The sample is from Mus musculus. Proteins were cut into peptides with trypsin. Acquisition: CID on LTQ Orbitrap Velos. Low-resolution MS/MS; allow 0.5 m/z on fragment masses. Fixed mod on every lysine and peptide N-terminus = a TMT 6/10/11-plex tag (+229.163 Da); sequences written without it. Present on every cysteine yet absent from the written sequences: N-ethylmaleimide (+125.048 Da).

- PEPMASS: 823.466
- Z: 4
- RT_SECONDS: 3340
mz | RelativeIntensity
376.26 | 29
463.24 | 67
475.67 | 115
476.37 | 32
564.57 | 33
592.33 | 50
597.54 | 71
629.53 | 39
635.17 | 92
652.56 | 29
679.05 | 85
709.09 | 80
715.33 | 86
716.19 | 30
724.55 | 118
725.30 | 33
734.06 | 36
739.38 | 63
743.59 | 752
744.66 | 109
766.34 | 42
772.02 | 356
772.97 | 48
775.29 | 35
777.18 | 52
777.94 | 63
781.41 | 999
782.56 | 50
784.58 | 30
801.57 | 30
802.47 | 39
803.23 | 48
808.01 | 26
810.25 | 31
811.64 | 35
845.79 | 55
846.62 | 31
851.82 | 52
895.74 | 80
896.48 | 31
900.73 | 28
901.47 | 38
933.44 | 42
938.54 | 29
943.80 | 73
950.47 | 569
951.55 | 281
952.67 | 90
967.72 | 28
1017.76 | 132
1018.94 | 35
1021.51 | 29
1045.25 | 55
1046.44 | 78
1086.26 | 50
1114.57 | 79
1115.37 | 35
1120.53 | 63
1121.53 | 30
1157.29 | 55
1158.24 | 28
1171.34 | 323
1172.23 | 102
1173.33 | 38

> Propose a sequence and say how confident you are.
MNNKPLFLHHVIMHGIPNFESK [99%]

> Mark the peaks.
376.26 is y1, 463.24 is y2, 592.33 is y3, 739.38 is y4, 950.47 is y6, 475.67 is y6 2+, 1120.53 is y8, 709.09 is b8 2+, 635.17 is b12 3+, 1017.76 is b13 2+, 679.05 is b13 3+, 1086.26 is b14 2+, 724.55 is b14 3+, 1114.57 is b15 2+, 743.59 is b15 3+, 1171.34 is b16 2+, 781.41 is b16 3+, 895.74 is b11 2+ or y19-H2O 3+, 951.55 is y6 13C, 1121.53 is y8 13C

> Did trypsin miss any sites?
None present.